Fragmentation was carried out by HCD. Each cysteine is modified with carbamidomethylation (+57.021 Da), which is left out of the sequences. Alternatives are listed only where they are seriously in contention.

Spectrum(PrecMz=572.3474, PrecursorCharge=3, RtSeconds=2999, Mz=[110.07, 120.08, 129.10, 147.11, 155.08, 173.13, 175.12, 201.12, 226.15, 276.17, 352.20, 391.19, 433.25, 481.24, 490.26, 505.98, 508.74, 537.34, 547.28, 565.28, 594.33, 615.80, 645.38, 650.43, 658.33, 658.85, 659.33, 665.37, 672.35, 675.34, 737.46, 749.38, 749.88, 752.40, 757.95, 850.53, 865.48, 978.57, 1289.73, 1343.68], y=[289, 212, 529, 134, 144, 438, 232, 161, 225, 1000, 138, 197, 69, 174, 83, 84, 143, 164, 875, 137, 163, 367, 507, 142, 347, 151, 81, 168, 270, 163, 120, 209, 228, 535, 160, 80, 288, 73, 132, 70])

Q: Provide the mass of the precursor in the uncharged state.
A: First m/z − 1.00728, then × 3: 1714.020 Da.

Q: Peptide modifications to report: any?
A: No modifications to list.

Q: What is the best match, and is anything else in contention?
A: SLPKPTIILSAYQRK
Estimated confidence: 0.99
Next best: nothing close

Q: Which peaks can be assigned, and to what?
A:
y1 147.11
y4 594.33
y5 665.37
y6 752.40
y7 865.48
y7^2+ 433.25
y8 978.57
y11^2+ 645.38
y13^2+ 757.95
b2 201.12
b7 737.46
b8 850.53
y1-H2O 129.10
a2 173.13
PKPTI internal 537.34
PKPTII internal 650.43